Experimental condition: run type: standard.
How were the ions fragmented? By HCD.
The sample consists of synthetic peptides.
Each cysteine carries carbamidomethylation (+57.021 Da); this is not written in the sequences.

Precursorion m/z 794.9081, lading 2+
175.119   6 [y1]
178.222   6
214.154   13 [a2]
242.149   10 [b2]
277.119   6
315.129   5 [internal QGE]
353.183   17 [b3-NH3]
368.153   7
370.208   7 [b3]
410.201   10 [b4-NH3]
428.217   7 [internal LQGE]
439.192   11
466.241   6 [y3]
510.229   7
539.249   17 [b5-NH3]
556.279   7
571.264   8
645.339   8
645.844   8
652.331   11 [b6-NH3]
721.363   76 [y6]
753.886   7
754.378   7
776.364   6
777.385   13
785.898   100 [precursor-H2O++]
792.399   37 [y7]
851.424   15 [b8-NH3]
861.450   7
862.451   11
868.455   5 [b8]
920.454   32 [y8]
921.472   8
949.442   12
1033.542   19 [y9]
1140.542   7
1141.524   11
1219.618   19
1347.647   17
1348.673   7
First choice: QLQGELQAPGTYQR
Match confidence: 99%
Alternative assignments: nothing close
Molecular formula: C68H109N21O23
Calculated mass: 1587.8005 Da
Precursor mass error: +0.7 ppm